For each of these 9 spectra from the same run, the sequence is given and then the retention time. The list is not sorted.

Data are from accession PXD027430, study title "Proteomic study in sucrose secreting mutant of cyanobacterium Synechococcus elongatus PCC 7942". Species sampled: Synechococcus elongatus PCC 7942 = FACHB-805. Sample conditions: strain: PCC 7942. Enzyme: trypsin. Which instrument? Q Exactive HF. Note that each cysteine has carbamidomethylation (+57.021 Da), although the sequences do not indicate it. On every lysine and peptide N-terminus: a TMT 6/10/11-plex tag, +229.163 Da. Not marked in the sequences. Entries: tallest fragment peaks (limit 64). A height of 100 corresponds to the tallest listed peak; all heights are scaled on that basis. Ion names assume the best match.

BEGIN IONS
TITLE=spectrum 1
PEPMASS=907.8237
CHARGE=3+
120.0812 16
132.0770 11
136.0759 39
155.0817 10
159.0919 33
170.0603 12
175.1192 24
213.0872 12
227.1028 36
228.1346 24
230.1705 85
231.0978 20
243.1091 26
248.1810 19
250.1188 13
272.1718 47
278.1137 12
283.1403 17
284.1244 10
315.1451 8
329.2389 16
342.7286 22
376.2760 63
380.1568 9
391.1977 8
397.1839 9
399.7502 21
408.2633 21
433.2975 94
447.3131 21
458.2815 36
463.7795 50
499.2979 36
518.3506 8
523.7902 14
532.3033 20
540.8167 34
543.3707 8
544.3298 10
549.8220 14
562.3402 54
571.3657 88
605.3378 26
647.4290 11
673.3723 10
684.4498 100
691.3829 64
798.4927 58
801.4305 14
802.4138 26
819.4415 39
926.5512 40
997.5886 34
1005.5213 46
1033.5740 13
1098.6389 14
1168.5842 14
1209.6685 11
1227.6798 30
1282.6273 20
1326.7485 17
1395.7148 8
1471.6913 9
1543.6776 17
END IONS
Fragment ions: 376.2760 (y1), 433.2975 (y2), 562.3402 (y3), 691.3829 (y4), 819.4415 (y5), 1005.5213 (y6), 1168.5842 (y7), 1282.6273 (y8), 1395.7148 (y9), 329.2389 (b1), 458.2815 (b2), 571.3657 (b3), 684.4498 (b4), 798.4927 (b5), 926.5512 (b6), 997.5886 (b7), 1098.6389 (b8), 1227.6798 (b9), 1326.7485 (b10), 544.3298 (y3-H2O), 673.3723 (y4-H2O), 801.4305 (y5-H2O), 802.4138 (y5-NH3), 1209.6685 (b9-H2O), 543.3707 (a3), 213.0872 (internal-TE-H2O), 228.1346 (internal-LN), 231.0978 (internal-TE), 243.1091 (internal-NQ), 250.1188 (internal-NY-CO), 278.1137 (internal-NY), 315.1451 (internal-WQ), 391.1977 (internal-INY), 136.0759 (Imm-Y), 159.0919 (Imm-W), 230.1705 (cleaved tag)
Call: VELLNQATEVINYWQEEGK (confidence 99%)
RT: 102.0 min

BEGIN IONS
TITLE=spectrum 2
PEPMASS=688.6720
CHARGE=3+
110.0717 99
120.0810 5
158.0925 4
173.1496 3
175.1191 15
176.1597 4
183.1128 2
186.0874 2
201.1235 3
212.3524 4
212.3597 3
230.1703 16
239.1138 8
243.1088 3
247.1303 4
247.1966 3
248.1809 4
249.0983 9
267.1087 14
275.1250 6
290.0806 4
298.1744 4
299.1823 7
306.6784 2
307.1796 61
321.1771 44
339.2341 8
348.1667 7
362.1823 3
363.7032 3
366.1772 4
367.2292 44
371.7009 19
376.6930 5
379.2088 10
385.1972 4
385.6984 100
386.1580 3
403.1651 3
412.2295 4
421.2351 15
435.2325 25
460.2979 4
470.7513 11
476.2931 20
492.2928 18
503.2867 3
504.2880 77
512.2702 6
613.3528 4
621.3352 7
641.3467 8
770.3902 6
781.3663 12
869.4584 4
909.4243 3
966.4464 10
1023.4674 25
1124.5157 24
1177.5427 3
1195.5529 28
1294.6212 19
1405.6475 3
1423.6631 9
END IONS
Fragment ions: 175.1191 (y1), 379.2088 (y3), 492.2928 (y4), 621.3352 (y5), 781.3663 (y6), 909.4243 (y7), 966.4464 (y8), 1023.4674 (y9), 1124.5157 (y10), 1195.5529 (y11), 1294.6212 (y12), 1423.6631 (y13), 367.2292 (b1), 504.2880 (b2), 641.3467 (b3), 321.1771 (b3++), 770.3902 (b4), 385.6984 (b4++), 869.4584 (b5), 435.2325 (b5++), 470.7513 (b6++), 158.0925 (y1-NH3), 362.1823 (y3-NH3), 1177.5427 (y11-H2O), 1405.6475 (y13-H2O), 376.6930 (b4-H2O++), 512.2702 (b7-H2O++), 339.2341 (a1), 476.2931 (a2), 613.3528 (a3), 186.0874 (internal-GQ), 239.1138 (internal-HE-CO), 243.1088 (internal-GGQ), 247.1303 (internal-HH-CO), 249.0983 (internal-HE-H2O), 267.1087 (internal-HE), 275.1250 (internal-HH), 290.0806 (internal-CE), 348.1667 (internal-HEV-H2O), 366.1772 (internal-HEV), 403.1651 (internal-CEL), 110.0717 (Imm-H), 120.0810 (Imm-F), 230.1703 (cleaved tag)
Call: HHHEVATGGQCELGFR (confidence 99%)
RT: 16.1 min

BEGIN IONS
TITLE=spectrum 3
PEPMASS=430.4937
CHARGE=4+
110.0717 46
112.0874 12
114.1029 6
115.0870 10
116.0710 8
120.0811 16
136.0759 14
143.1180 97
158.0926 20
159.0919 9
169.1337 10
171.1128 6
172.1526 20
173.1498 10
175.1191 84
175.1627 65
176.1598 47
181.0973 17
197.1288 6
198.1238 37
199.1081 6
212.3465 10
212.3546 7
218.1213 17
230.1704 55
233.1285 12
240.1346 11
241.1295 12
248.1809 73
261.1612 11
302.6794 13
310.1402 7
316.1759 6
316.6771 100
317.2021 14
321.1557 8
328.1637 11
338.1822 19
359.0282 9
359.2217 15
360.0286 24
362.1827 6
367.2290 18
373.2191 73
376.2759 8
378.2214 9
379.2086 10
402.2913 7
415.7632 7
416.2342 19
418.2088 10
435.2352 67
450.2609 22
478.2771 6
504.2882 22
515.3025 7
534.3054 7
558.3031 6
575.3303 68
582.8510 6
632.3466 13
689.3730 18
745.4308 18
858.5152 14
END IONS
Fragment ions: 175.1191 (y1), 338.1822 (y2), 435.2352 (y3), 218.1213 (y3++), 534.3054 (y4), 367.2290 (b1), 504.2882 (b2), 632.3466 (b3), 316.6771 (b3++), 745.4308 (b4), 373.2191 (b4++), 858.5152 (b5), 158.0926 (y1-NH3), 321.1557 (y2-NH3), 418.2088 (y3-NH3), 379.2086 (internal-HQL), 110.0717 (Imm-H), 112.0874 (Imm-R-NH3), 136.0759 (Imm-Y), 230.1704 (cleaved tag)
Call: HHQLLPTEVPYR (confidence 99%)
RT: 29.2 min

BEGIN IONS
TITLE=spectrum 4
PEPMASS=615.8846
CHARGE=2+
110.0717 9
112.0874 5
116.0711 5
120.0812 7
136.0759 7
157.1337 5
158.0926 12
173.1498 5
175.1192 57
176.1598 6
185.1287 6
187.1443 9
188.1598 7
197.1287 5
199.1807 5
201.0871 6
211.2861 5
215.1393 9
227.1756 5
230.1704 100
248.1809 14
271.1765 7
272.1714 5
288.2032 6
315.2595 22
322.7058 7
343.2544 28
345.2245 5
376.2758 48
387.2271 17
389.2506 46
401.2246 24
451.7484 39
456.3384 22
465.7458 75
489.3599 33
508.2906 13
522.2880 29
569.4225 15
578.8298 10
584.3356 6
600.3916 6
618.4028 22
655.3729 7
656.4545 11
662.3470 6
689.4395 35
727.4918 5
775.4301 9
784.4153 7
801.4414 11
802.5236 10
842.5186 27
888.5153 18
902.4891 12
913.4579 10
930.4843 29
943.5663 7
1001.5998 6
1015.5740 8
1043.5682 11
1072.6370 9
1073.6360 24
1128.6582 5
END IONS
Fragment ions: 175.1192 (y1), 288.2032 (y2), 389.2506 (y3), 662.3470 (y6), 775.4301 (y7), 888.5153 (y8), 343.2544 (b1), 456.3384 (b2), 569.4225 (b3), 656.4545 (b4), 727.4918 (b5), 842.5186 (b6), 943.5663 (b7), 158.0926 (y1-NH3), 271.1765 (y2-NH3), 315.2595 (a1), 112.0874 (Imm-R-NH3), 230.1704 (cleaved tag)
Call: ILLSADTLR (confidence 99%)
Likely also present: RSQAEELLAELK, charge 3, m/z 615.70; its peaks: 376.2758 (y1), 489.3599 (y2), 618.4028 (y3), 689.4395 (y4), 801.4414 (b5), 802.5236 (y5), 930.4843 (b6), 1043.5682 (b7)
RT: 60.8 min

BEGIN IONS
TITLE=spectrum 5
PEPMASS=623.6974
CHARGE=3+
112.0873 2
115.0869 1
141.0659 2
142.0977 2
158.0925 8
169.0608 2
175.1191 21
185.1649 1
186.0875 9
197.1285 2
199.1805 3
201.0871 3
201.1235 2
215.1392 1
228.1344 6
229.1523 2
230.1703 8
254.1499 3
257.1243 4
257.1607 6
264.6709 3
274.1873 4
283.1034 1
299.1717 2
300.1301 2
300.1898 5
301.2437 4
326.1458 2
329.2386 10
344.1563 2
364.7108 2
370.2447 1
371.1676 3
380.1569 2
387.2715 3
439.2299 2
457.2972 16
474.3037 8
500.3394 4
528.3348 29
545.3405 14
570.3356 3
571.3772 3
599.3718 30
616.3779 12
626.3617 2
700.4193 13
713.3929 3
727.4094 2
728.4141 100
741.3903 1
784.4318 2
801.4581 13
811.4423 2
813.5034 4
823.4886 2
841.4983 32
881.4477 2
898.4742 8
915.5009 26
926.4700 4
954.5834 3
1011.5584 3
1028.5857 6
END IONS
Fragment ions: 175.1191 (y1), 274.1873 (y2), 387.2715 (y3), 474.3037 (y4), 545.3405 (y5), 616.3779 (y6), 801.4581 (y8), 915.5009 (y9), 1028.5857 (y10), 329.2386 (b1), 457.2972 (b2), 528.3348 (b3), 599.3718 (b4), 728.4141 (b5), 841.4983 (b6), 954.5834 (b7), 158.0925 (y1-NH3), 257.1607 (y2-NH3), 370.2447 (y3-NH3), 713.3929 (y7-NH3), 784.4318 (y8-NH3), 898.4742 (y9-NH3), 1011.5584 (y10-NH3), 823.4886 (b6-H2O), 301.2437 (a1), 500.3394 (a3), 571.3772 (a4), 700.4193 (a5), 813.5034 (a6), 186.0875 (internal-NA), 201.0871 (internal-AE), 201.1235 (internal-SL), 228.1344 (internal-IN), 257.1243 (internal-ANA), 299.1717 (internal-INA), 300.1301 (internal-NAN), 300.1898 (internal-SLV), 344.1563 (internal-NAAS), 371.1676 (internal-NANA), 112.0873 (Imm-R-NH3), 230.1703 (cleaved tag)
Call: VQAAEIINANAASLVR (confidence 99%)
RT: 68.4 min

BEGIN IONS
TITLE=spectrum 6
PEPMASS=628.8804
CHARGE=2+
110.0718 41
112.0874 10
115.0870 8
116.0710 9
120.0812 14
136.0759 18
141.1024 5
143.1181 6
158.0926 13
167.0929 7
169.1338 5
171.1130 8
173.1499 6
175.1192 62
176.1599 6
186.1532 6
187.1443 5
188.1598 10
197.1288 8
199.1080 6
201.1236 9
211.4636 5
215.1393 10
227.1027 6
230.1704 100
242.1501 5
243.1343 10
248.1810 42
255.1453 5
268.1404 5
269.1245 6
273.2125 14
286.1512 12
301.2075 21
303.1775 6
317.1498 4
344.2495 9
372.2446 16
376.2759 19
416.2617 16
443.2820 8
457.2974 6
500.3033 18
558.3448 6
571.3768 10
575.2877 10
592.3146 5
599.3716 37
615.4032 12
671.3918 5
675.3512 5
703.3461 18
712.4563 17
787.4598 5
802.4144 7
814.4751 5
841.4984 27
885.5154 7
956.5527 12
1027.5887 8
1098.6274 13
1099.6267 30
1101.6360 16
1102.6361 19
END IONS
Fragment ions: 175.1192 (y1), 303.1775 (y2), 416.2617 (y3), 814.4751 (y7), 885.5154 (y8), 956.5527 (y9), 301.2075 (b1), 372.2446 (b2), 443.2820 (b3), 500.3033 (b4), 599.3716 (b5), 712.4563 (b6), 841.4984 (b7), 158.0926 (y1-NH3), 286.1512 (y2-NH3), 273.2125 (a1), 344.2495 (a2), 571.3768 (a5), 112.0874 (Imm-R-NH3), 230.1704 (cleaved tag)
Call: AAAGVLEIQR (confidence 99%)
RT: 41.7 min

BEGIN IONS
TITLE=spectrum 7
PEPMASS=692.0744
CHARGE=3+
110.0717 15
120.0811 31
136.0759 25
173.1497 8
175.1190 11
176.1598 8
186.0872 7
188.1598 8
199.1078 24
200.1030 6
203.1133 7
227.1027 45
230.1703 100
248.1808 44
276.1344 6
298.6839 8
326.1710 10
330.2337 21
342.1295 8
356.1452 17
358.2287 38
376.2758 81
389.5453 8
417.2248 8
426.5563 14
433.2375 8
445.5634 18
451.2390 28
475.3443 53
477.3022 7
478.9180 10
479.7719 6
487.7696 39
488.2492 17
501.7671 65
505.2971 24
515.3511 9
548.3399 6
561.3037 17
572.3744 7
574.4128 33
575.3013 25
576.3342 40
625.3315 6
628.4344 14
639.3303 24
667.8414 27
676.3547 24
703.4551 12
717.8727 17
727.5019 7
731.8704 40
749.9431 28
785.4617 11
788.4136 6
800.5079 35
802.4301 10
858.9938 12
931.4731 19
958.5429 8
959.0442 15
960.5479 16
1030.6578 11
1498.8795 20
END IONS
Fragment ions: 376.2758 (y1), 1030.6578 (y7), 572.3744 (y8++), 1498.8795 (y11), 749.9431 (y11++), 785.4617 (y12++), 858.9938 (y13++), 358.2287 (b1), 505.2971 (b2), 576.3342 (b3), 802.4301 (b5), 931.4731 (b6), 515.3511 (y2-NH3), 628.4344 (y3-NH3), 727.5019 (y4-NH3), 330.2337 (a1), 477.3022 (a2), 548.3399 (a3), 356.1452 (internal-PEE), 120.0811 (Imm-F), 230.1703 (cleaved tag)
Call: QFAPEEISAQVLRK (confidence 99%)
RT: 59.6 min

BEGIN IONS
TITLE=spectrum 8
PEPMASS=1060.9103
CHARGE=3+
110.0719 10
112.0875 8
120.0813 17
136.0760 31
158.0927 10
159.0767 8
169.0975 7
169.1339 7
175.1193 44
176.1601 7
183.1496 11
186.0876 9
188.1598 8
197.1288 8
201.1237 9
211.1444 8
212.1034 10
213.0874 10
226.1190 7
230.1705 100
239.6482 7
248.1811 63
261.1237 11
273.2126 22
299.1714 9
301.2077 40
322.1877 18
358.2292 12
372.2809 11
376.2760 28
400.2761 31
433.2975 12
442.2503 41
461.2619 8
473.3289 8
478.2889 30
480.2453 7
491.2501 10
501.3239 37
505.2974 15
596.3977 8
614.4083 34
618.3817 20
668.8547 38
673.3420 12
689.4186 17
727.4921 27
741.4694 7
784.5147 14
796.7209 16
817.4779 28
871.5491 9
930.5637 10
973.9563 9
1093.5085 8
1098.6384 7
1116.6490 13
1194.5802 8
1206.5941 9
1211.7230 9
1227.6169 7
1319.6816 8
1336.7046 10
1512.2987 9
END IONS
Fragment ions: 175.1193 (y1), 322.1877 (y2), 478.2889 (y3), 239.6482 (y3++), 491.2501 (y7++), 1336.7046 (y10), 668.8547 (y10++), 1227.6169 (y22++), 301.2077 (b1), 400.2761 (b2), 501.3239 (b3), 614.4083 (b4), 727.4921 (b5), 784.5147 (b6), 871.5491 (b7), 1116.6490 (b10), 158.0927 (y1-NH3), 461.2619 (y3-NH3), 673.3420 (y5-NH3), 1093.5085 (y8-NH3), 1206.5941 (y9-NH3), 1319.6816 (y10-NH3), 596.3977 (b4-H2O), 1098.6384 (b10-H2O), 1211.7230 (b11-H2O), 273.2126 (a1), 372.2809 (a2), 473.3289 (a3), 159.0767 (internal-TG), 201.1237 (internal-VT), 213.0874 (internal-PD), 261.1237 (internal-YP), 112.0875 (Imm-R-NH3), 120.0813 (Imm-F), 136.0760 (Imm-Y), 230.1705 (cleaved tag)
Call: AVTLLGSTGSIGTQTLDILEQYPDRFR (confidence 99%)
RT: 91.5 min

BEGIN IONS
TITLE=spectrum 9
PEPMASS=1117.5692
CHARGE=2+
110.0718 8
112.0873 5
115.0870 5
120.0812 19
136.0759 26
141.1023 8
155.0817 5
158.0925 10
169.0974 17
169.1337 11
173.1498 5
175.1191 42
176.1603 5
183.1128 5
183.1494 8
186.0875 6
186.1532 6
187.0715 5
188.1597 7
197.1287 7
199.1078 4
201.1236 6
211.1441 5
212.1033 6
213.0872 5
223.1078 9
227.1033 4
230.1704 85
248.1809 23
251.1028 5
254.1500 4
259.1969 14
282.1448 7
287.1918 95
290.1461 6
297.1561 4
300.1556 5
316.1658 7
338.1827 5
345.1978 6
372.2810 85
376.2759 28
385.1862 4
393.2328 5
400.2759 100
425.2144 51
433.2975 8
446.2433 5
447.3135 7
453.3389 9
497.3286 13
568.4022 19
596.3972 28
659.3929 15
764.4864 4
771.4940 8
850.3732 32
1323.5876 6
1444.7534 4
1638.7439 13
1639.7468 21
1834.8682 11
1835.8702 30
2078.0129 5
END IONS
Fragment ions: 175.1191 (y1), 338.1827 (y2), 425.2144 (y3), 850.3732 (y6), 1323.5876 (y11), 1638.7439 (y14), 1834.8682 (y16), 287.1918 (b1), 400.2759 (b2), 497.3286 (b3), 596.3972 (b4), 764.4864 (b6), 158.0925 (y1-NH3), 259.1969 (a1), 372.2810 (a2), 568.4022 (a4), 141.1023 (internal-PA-CO), 169.0974 (internal-PA), 169.1337 (internal-PV-CO), 183.1128 (internal-SL-H2O), 183.1494 (internal-IP-CO), 197.1287 (internal-PV), 201.1236 (internal-SL), 211.1441 (internal-IP), 223.1078 (internal-SY-CO), 251.1028 (internal-SY), 316.1658 (internal-PAF), 112.0873 (Imm-R-NH3), 120.0812 (Imm-F), 136.0759 (Imm-Y), 230.1704 (cleaved tag), 1639.7468 (y14 13C)
Call: GIPVPAFSASLDYFDSYR (confidence 99%)
RT: 94.7 min